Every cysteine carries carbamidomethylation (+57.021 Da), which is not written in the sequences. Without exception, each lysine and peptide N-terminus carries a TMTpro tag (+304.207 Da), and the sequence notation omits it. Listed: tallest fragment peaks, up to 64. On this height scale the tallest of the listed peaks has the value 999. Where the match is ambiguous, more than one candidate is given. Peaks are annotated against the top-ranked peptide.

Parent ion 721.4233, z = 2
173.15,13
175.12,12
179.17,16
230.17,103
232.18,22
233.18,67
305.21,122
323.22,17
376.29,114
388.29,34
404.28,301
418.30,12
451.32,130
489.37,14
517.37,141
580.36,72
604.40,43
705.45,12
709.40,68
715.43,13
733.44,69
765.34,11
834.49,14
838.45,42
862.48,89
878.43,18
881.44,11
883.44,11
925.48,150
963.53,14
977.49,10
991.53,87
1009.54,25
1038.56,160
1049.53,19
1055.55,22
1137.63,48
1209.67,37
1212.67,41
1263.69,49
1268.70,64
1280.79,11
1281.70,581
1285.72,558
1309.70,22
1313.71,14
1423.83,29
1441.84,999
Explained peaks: [(451.32, "y1 +K"), (580.36, "y2 +E"), (709.40, "y3 +E"), (838.45, "y4 +E"), (925.48, "y5 +S"), (1038.56, "y6 +L"), (404.28, "b1 +V"), (517.37, "b2 +L"), (604.40, "b3 +S"), (733.44, "b4 +E"), (862.48, "b5 +E"), (991.53, "b6 +E"), (715.43, "b4-H2O"), (376.29, "a1"), (489.37, "a2"), (705.45, "a4"), (834.49, "a5"), (963.53, "a6"), (1441.84, "precursor"), (305.21, "whole tag")]
Putative peptide: VLSEEEK (50%); alternatively VISEEEK (50%)
These differ only by I and L, which have the same mass.
Measured neutral mass: 1440.832 Da

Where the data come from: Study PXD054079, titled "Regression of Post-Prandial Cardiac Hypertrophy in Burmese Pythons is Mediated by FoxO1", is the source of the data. Sample organism: Python bivittatus. Conditions of this sample: material: heart ventricle tissue; mixed: pooled feeding timepoints (TMT multiplex). Protein cleavage by trypsin. MS instrument: Q Exactive HF-X. Note that fragments of known charge are reported as if singly charged.